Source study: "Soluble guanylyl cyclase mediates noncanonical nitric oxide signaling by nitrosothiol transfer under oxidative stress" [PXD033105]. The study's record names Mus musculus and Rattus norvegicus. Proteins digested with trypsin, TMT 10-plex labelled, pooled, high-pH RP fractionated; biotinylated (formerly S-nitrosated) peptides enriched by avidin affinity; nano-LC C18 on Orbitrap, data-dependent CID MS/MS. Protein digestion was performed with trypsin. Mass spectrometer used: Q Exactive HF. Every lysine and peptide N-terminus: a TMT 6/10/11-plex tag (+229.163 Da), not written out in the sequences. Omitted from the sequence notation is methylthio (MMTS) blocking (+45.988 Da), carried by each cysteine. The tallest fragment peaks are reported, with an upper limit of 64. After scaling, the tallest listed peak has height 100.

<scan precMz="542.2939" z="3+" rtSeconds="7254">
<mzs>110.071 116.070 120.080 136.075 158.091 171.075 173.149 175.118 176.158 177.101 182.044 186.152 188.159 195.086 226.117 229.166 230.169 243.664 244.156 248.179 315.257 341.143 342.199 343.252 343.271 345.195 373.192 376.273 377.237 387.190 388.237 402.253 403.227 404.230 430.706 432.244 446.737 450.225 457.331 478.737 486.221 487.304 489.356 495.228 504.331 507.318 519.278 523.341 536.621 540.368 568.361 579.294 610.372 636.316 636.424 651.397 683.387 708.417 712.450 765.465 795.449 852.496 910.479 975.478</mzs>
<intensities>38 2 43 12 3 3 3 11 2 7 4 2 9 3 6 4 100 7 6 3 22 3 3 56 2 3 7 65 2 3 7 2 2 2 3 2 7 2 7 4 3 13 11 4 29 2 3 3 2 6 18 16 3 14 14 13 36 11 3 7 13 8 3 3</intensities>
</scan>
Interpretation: LPQDM(+15.99)SGFQK, probability 99%
PTMs: oxidation on M5; Intensity explained: 63%; Bonds covered: 8 of 9; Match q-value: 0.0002; Precursor neutral mass: 1623.860 Da; Order not fixed by the main ion series: P2-Q3
Ions assigned: immonium F 120.080; internal-PQ 226.117; intact tag 230.169; y2-NH3^2 244.156; a1 315.257; internal-PQD 341.143; b1 343.252; y1 376.273; y2-NH3 487.304; y2 504.331; parent-NH3^3 536.621; a3 540.368; b3 568.361; y3 651.397; b4 683.387; y4 708.417; y5 795.449; b7-CH4SO 910.479